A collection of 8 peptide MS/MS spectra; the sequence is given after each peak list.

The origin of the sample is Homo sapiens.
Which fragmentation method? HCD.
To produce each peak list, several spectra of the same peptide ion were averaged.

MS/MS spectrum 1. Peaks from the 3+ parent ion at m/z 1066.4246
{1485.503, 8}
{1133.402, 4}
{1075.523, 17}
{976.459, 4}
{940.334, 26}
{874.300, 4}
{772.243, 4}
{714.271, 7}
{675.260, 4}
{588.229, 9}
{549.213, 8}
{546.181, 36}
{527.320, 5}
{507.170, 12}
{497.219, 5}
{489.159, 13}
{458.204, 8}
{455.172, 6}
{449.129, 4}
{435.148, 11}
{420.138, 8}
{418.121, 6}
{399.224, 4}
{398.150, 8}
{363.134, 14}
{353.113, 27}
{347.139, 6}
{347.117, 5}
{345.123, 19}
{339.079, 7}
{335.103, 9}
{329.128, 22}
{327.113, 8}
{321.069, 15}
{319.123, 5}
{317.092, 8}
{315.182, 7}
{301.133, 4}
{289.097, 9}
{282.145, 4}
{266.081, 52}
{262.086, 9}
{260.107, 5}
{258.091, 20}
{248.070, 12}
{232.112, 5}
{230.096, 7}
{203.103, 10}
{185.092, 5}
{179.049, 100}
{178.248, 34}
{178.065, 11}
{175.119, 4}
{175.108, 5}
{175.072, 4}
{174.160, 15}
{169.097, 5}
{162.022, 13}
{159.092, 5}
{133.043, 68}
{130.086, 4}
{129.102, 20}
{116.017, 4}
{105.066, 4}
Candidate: TTC[Carbamidomethyl]WKPTTVTTC[Carbamidomethyl]SSTPC[Carbamidomethyl]C[Carbamidomethyl]QPAC[Carbamidomethyl]C[Carbamidomethyl]VSSC[Carbamidomethyl] [fairly high, 90%]
PTMs: carbamidomethylation on C3, carbamidomethylation on C12, carbamidomethylation on C17, carbamidomethylation on C18, carbamidomethylation on C22, carbamidomethylation on C23 and carbamidomethylation on C27; Cleavages seen: 11 of 26
Ion assignments:
{1485.503, 8} y12
{1133.402, 4} ?
{1075.523, 17} b9
{976.459, 4} b8
{940.334, 26} y8
{874.300, 4} ?
{772.243, 4} y6
{714.271, 7} internal-PC[Carbamidomethyl]C[Carbamidomethyl]QPA
{675.260, 4} internal-PAC[Carbamidomethyl]C[Carbamidomethyl]VS
{588.229, 9} internal-PAC[Carbamidomethyl]C[Carbamidomethyl]V
{549.213, 8} b4
{546.181, 36} internal-PC[Carbamidomethyl]C[Carbamidomethyl]Q
{527.320, 5} ?
{507.170, 12} internal-C[Carbamidomethyl]C[Carbamidomethyl]VS
{497.219, 5} ?
{489.159, 13} internal-PAC[Carbamidomethyl]C[Carbamidomethyl]
{458.204, 8} ?
{455.172, 6} ?
{449.129, 4} internal-C[Carbamidomethyl]C[Carbamidomethyl]Q
{435.148, 11} ?
{420.138, 8} internal-C[Carbamidomethyl]C[Carbamidomethyl]V
{418.121, 6} internal-PC[Carbamidomethyl]C[Carbamidomethyl]
{399.224, 4} internal-PTTV
{398.150, 8} ?
{363.134, 14} b3
{353.113, 27} y3
{347.139, 6} internal-C[Carbamidomethyl]VS
{347.117, 5} internal-C[Carbamidomethyl]W
{345.123, 19} b3-H2O
{339.079, 7} ?
{335.103, 9} y3-H2O
{329.128, 22} internal-PAC[Carbamidomethyl]
{327.113, 8} ?
{321.069, 15} internal-C[Carbamidomethyl]C[Carbamidomethyl]
{319.123, 5} internal-C[Carbamidomethyl]W-CO
{317.092, 8} ?
{315.182, 7} internal-WK
{301.133, 4} ?
{289.097, 9} internal-C[Carbamidomethyl]Q
{282.145, 4} ?
{266.081, 52} y2
{262.086, 9} internal-TC[Carbamidomethyl]
{260.107, 5} internal-C[Carbamidomethyl]V
{258.091, 20} internal-PC[Carbamidomethyl]
{248.070, 12} y2-H2O
{232.112, 5} internal-C[Carbamidomethyl]V-CO
{230.096, 7} internal-PC[Carbamidomethyl]-CO
{203.103, 10} b2
{185.092, 5} b2-H2O
{179.049, 100} y1
{178.248, 34} ?
{178.065, 11} ?
{175.119, 4} ?
{175.108, 5} a2
{175.072, 4} internal-SS
{174.160, 15} ?
{169.097, 5} internal-PA
{162.022, 13} ?
{159.092, 5} immonium W
{133.043, 68} immonium C(cam)
{130.086, 4} ?
{129.102, 20} ?
{116.017, 4} ?
{105.066, 4} ?

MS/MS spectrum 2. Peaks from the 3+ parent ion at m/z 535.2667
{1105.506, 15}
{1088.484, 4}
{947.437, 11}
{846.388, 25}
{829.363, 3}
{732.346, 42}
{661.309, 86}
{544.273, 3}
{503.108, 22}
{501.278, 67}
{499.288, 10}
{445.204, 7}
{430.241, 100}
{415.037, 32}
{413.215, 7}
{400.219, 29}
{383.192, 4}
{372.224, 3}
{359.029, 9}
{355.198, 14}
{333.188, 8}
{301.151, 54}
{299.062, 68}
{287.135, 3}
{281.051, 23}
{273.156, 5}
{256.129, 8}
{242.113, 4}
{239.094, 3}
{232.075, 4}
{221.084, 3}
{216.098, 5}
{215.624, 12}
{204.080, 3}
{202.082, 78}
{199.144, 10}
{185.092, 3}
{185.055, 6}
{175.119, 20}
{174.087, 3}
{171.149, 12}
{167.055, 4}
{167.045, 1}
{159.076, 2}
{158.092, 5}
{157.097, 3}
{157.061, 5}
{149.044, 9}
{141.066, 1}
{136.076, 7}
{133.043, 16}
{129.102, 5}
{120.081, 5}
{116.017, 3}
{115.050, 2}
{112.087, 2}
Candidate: SNVVVGTTNAC[Carbamidomethyl]APSAR [high, 99%]
PTMs: carbamidomethylation on C11; Cleavages seen: 12 of 15
Ion assignments:
{1105.506, 15} y11
{1088.484, 4} y11-NH3
{947.437, 11} y9
{846.388, 25} y8
{829.363, 3} y8-NH3
{732.346, 42} y7
{661.309, 86} y6
{544.273, 3} ?
{503.108, 22} ?
{501.278, 67} y5
{499.288, 10} b5
{445.204, 7} ?
{430.241, 100} y4
{415.037, 32} ?
{413.215, 7} y4-NH3
{400.219, 29} b4
{383.192, 4} b4-NH3
{372.224, 3} a4
{359.029, 9} ?
{355.198, 14} ?
{333.188, 8} y3
{301.151, 54} b3
{299.062, 68} ?
{287.135, 3} internal-TNA
{281.051, 23} ?
{273.156, 5} a3
{256.129, 8} internal-APS
{242.113, 4} ?
{239.094, 3} ?
{232.075, 4} internal-AC[Carbamidomethyl]
{221.084, 3} ?
{216.098, 5} internal-TN
{215.624, 12} y4²⁺
{204.080, 3} internal-AC[Carbamidomethyl]-CO
{202.082, 78} b2
{199.144, 10} internal-VV
{185.092, 3} internal-PS
{185.055, 6} b2-NH3
{175.119, 20} y1
{174.087, 3} a2
{171.149, 12} internal-VV-CO
{167.055, 4} ?
{167.045, 1} ?
{159.076, 2} internal-GT
{158.092, 5} y1-NH3
{157.097, 3} internal-VG
{157.061, 5} ?
{149.044, 9} ?
{141.066, 1} internal-GT-H2O
{136.076, 7} ?
{133.043, 16} immonium C(cam)
{129.102, 5} internal-VG-CO
{120.081, 5} ?
{116.017, 3} ?
{115.050, 2} ?
{112.087, 2} immonium R-NH3

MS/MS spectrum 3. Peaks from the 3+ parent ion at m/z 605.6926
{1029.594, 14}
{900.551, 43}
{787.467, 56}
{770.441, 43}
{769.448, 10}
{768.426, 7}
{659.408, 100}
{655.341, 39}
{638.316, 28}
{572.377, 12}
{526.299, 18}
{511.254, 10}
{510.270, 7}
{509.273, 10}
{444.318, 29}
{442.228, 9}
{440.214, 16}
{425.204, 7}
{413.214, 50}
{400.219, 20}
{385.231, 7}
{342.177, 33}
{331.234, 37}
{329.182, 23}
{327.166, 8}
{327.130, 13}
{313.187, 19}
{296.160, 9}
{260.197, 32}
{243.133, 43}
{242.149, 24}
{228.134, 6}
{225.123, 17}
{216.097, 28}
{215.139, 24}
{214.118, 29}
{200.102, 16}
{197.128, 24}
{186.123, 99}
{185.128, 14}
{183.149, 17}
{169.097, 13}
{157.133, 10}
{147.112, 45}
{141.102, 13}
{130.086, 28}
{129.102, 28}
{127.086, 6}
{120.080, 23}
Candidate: M[Oxidation]RNLVERLKSQLALK [fairly high, 90%]
PTMs: oxidation on M1; Cleavages seen: 6 of 14
Ion assignments:
{1029.594, 14} ?
{900.551, 43} ?
{787.467, 56} ?
{770.441, 43} ?
{769.448, 10} ?
{768.426, 7} ?
{659.408, 100} y6
{655.341, 39} ?
{638.316, 28} ?
{572.377, 12} y5
{526.299, 18} ?
{511.254, 10} ?
{510.270, 7} ?
{509.273, 10} ?
{444.318, 29} y4
{442.228, 9} ?
{440.214, 16} ?
{425.204, 7} ?
{413.214, 50} ?
{400.219, 20} internal-SQLA
{385.231, 7} ?
{342.177, 33} ?
{331.234, 37} y3
{329.182, 23} internal-SQL
{327.166, 8} ?
{327.130, 13} ?
{313.187, 19} internal-QLA
{296.160, 9} ?
{260.197, 32} y2
{243.133, 43} ?
{242.149, 24} ?
{228.134, 6} ?
{225.123, 17} ?
{216.097, 28} ?
{215.139, 24} ?
{214.118, 29} ?
{200.102, 16} ?
{197.128, 24} ?
{186.123, 99} ?
{185.128, 14} ?
{183.149, 17} ?
{169.097, 13} ?
{157.133, 10} ?
{147.112, 45} y1
{141.102, 13} ?
{130.086, 28} y1-NH3
{129.102, 28} y1-H2O
{127.086, 6} ?
{120.080, 23} ?

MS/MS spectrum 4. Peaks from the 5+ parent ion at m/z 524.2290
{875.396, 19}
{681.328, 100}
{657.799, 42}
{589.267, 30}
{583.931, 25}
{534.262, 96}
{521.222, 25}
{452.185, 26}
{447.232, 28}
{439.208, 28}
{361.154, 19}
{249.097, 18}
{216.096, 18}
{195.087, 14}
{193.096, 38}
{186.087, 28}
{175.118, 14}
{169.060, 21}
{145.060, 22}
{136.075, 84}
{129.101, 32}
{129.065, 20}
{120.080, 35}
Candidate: GQHESGSGQGYSQHGSASGHFSSQGR [fairly high, 90%]
PTMs: none; Cleavages seen: 10 of 25
Ion assignments:
{875.396, 19} y8
{681.328, 100} y6
{657.799, 42} y13²⁺
{589.267, 30} y12²⁺
{583.931, 25} y17³⁺
{534.262, 96} y5
{521.222, 25} ?
{452.185, 26} b4
{447.232, 28} y4
{439.208, 28} ?
{361.154, 19} ?
{249.097, 18} ?
{216.096, 18} internal-SQ
{195.087, 14} internal-HG
{193.096, 38} ?
{186.087, 28} b2
{175.118, 14} y1
{169.060, 21} b2-NH3
{145.060, 22} internal-SG
{136.075, 84} immonium Y
{129.101, 32} ?
{129.065, 20} ?
{120.080, 35} immonium F

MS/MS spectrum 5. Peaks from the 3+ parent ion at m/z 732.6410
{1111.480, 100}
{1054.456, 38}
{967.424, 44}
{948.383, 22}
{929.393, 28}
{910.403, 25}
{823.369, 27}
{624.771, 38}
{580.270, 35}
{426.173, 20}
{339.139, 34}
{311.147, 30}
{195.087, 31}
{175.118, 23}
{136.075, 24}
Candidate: GSGHSSSYGQHGSGSGWSSSSGR [fairly high, 90%]
PTMs: none; Cleavages seen: 10 of 22
Ion assignments:
{1111.480, 100} y12
{1054.456, 38} y11
{967.424, 44} y10
{948.383, 22} b10
{929.393, 28} y19²⁺
{910.403, 25} y9
{823.369, 27} y8
{624.771, 38} y13²⁺
{580.270, 35} y6
{426.173, 20} b5
{339.139, 34} b4
{311.147, 30} a4
{195.087, 31} internal-GH
{175.118, 23} y1
{136.075, 24} immonium Y

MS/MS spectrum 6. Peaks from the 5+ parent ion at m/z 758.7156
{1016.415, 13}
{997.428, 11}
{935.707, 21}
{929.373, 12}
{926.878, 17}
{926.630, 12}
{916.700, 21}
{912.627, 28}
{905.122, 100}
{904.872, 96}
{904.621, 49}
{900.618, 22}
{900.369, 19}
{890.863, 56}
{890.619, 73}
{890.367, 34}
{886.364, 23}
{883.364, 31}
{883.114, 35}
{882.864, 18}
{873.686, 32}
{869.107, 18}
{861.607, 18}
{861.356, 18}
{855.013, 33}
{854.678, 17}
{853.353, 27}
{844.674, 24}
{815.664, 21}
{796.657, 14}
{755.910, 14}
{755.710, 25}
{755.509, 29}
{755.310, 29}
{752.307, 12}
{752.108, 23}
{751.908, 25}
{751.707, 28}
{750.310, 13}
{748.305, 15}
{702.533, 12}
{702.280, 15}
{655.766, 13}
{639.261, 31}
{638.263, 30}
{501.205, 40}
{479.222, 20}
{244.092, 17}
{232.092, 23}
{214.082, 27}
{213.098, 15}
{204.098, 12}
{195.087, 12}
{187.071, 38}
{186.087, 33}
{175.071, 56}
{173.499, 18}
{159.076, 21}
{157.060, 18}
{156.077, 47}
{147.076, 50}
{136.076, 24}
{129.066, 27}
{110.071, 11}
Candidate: SSTRGQHGSGSGESSGFGHHESSSGQSSSYSQHGSGSGH [fairly high, 90%]
PTMs: none; Cleavages seen: 11 of 38
Ion assignments:
{1016.415, 13} y10
{997.428, 11} ?
{935.707, 21} ?
{929.373, 12} ?
{926.878, 17} ?
{926.630, 12} ?
{916.700, 21} y28³⁺
{912.627, 28} ?
{905.122, 100} ?
{904.872, 96} ?
{904.621, 49} ?
{900.618, 22} ?
{900.369, 19} ?
{890.863, 56} ?
{890.619, 73} ?
{890.367, 34} ?
{886.364, 23} ?
{883.364, 31} ?
{883.114, 35} ?
{882.864, 18} ?
{873.686, 32} ?
{869.107, 18} ?
{861.607, 18} ?
{861.356, 18} ?
{855.013, 33} y26³⁺ 13C
{854.678, 17} y26³⁺
{853.353, 27} y9
{844.674, 24} ?
{815.664, 21} ?
{796.657, 14} y24³⁺
{755.910, 14} parent-NH3⁵⁺ 13C3
{755.710, 25} parent-NH3⁵⁺ 13C2
{755.509, 29} parent-NH3⁵⁺ 13C
{755.310, 29} parent-NH3⁵⁺
{752.307, 12} ?
{752.108, 23} ?
{751.908, 25} ?
{751.707, 28} ?
{750.310, 13} ?
{748.305, 15} y8-H2O
{702.533, 12} ?
{702.280, 15} ?
{655.766, 13} ?
{639.261, 31} y13²⁺
{638.263, 30} y7
{501.205, 40} y6
{479.222, 20} internal-FGHH
{244.092, 17} ?
{232.092, 23} internal-SGS
{214.082, 27} internal-SGS-H2O
{213.098, 15} y2
{204.098, 12} ?
{195.087, 12} y2-H2O
{187.071, 38} ?
{186.087, 33} ?
{175.071, 56} b2
{173.499, 18} ?
{159.076, 21} ?
{157.060, 18} b2-H2O
{156.077, 47} y1
{147.076, 50} a2
{136.076, 24} immonium Y
{129.066, 27} ?
{110.071, 11} immonium H

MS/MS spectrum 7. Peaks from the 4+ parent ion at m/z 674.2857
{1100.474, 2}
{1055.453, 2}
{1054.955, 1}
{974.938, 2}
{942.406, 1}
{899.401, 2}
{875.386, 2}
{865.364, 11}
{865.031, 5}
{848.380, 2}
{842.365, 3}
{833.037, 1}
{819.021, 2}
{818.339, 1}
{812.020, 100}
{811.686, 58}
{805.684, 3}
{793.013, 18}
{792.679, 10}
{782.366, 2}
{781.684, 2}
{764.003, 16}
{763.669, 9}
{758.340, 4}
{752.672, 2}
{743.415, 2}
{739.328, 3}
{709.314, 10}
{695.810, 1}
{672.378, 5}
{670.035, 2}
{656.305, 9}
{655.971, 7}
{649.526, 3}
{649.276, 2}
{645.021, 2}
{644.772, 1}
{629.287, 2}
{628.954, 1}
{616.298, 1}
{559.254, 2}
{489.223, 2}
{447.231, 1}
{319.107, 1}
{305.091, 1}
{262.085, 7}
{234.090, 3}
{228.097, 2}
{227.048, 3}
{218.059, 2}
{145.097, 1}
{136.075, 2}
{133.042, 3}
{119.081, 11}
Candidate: TC[Carbamidomethyl]GSYC[Carbamidomethyl]GGRAFSC[Carbamidomethyl]ISAC[Carbamidomethyl]GPRPGRC[Carbamidomethyl] [fairly high, 90%]
PTMs: carbamidomethylation on C2, carbamidomethylation on C6, carbamidomethylation on C13, carbamidomethylation on C17 and carbamidomethylation on C24; Cleavages seen: 11 of 23
Ion assignments:
{1100.474, 2} y10-NH3
{1055.453, 2} y19-NH3²⁺ 13C
{1054.955, 1} y19-NH3²⁺
{974.938, 2} y18-NH3²⁺
{942.406, 1} y8-NH3
{899.401, 2} ?
{875.386, 2} ?
{865.364, 11} y23³⁺ 13C
{865.031, 5} y23³⁺
{848.380, 2} y15²⁺
{842.365, 3} ?
{833.037, 1} ?
{819.021, 2} ?
{818.339, 1} ?
{812.020, 100} y22³⁺ 13C
{811.686, 58} y22³⁺
{805.684, 3} ?
{793.013, 18} y21³⁺ 13C
{792.679, 10} y21³⁺
{782.366, 2} y7-NH3
{781.684, 2} ?
{764.003, 16} y20³⁺ 13C
{763.669, 9} y20³⁺
{758.340, 4} ?
{752.672, 2} ?
{743.415, 2} ?
{739.328, 3} y13²⁺
{709.314, 10} y19³⁺
{695.810, 1} y12²⁺
{672.378, 5} ?
{670.035, 2} parent-NH3⁴⁺
{656.305, 9} y18³⁺ 13C
{655.971, 7} y18³⁺
{649.526, 3} ?
{649.276, 2} ?
{645.021, 2} ?
{644.772, 1} ?
{629.287, 2} ?
{628.954, 1} ?
{616.298, 1} ?
{559.254, 2} y10²⁺
{489.223, 2} y4
{447.231, 1} ?
{319.107, 1} b3
{305.091, 1} internal-C[Carbamidomethyl]GS
{262.085, 7} b2
{234.090, 3} a2
{228.097, 2} ?
{227.048, 3} ?
{218.059, 2} ?
{145.097, 1} ?
{136.075, 2} immonium Y
{133.042, 3} immonium C(cam)
{119.081, 11} ?

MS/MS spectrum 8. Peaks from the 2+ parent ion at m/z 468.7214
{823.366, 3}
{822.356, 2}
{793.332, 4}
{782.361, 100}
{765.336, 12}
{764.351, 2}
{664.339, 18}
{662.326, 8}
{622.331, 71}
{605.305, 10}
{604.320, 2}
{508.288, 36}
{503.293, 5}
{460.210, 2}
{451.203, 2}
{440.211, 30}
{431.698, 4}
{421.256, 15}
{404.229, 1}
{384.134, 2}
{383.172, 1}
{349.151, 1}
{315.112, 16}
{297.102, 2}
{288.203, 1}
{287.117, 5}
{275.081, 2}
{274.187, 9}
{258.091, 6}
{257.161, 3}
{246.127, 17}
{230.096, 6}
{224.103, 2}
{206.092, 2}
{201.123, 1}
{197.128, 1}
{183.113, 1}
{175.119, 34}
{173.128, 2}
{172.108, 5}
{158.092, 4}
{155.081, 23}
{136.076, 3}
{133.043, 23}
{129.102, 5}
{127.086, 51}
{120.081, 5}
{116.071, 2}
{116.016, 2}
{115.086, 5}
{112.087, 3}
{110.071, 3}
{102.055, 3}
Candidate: GPC[Carbamidomethyl]NSFVR [high, 99%]
PTMs: carbamidomethylation on C3; Cleavages seen: 7 of 7
Ion assignments:
{823.366, 3} ?
{822.356, 2} ?
{793.332, 4} ?
{782.361, 100} y6
{765.336, 12} y6-NH3
{764.351, 2} y6-H2O
{664.339, 18} ?
{662.326, 8} ?
{622.331, 71} y5
{605.305, 10} y5-NH3
{604.320, 2} y5-H2O
{508.288, 36} y4
{503.293, 5} ?
{460.210, 2} parent-NH3²⁺
{451.203, 2} ?
{440.211, 30} y7²⁺
{431.698, 4} y7-NH3²⁺
{421.256, 15} y3
{404.229, 1} y3-NH3
{384.134, 2} ?
{383.172, 1} y6-NH3²⁺
{349.151, 1} internal-NSF
{315.112, 16} b3
{297.102, 2} b3-H2O
{288.203, 1} ?
{287.117, 5} a3
{275.081, 2} internal-C[Carbamidomethyl]N
{274.187, 9} y2
{258.091, 6} internal-PC[Carbamidomethyl]
{257.161, 3} y2-NH3
{246.127, 17} ?
{230.096, 6} internal-PC[Carbamidomethyl]-CO
{224.103, 2} ?
{206.092, 2} ?
{201.123, 1} ?
{197.128, 1} ?
{183.113, 1} ?
{175.119, 34} y1
{173.128, 2} ?
{172.108, 5} ?
{158.092, 4} y1-NH3
{155.081, 23} b2
{136.076, 3} ?
{133.043, 23} immonium C(cam)
{129.102, 5} ?
{127.086, 51} a2
{120.081, 5} immonium F
{116.071, 2} ?
{116.016, 2} ?
{115.086, 5} ?
{112.087, 3} immonium R-NH3
{110.071, 3} ?
{102.055, 3} ?